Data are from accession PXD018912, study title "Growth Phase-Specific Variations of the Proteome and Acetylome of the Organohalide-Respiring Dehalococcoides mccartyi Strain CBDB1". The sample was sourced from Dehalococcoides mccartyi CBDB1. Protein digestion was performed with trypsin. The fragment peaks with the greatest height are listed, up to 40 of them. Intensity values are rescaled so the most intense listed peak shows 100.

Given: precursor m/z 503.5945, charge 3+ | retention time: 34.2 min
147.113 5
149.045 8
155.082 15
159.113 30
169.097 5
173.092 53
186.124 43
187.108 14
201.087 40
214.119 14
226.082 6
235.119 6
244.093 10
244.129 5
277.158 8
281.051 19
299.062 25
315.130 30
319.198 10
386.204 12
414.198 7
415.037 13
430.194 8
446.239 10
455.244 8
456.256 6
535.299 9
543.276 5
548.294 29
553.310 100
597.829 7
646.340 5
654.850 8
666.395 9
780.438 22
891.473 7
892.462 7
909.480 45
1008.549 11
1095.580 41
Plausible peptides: {"AENVSVENIPHTAK": 0.99}
Formula: C64H105N19O23 | Monoisotopic mass: 1507.7631 Da | Matched intensity: 87% | Bonds covered: 11 of 13 | Source protein: Phosphoglycerate kinase (pgk, A0A916KM93) | Protein's organism: Dehalococcoides mccartyi | Observed mass: 1507.762 Da
Explained peaks: 553.310 is y5, 173.092 is a2, 909.480 is y8, 186.124 is int NV-CO, 1095.580 is y10, 201.087 is b2, 159.113 is int VS-CO, 315.130 is b3, 548.294 is y10++, 780.438 is y7, 187.108 is int VS, 214.119 is int NV, 386.204 is a4, 1008.549 is y9, 446.239 is y8-H2O++, 319.198 is y3, 244.093 is int EN, 666.395 is y6, 535.299 is y5-H2O, 654.850 is y12++, 430.194 is int ENVS, 455.244 is y8++, 277.158 is y5++, 892.462 is y8-NH3, 414.198 is b4, 597.829 is y11++, 891.473 is y8-H2O, 226.082 is int EN-H2O, 456.256 is y4, 235.119 is int PH, 147.113 is y1, 646.340 is y12-NH3++, 169.097 is int VS-H2O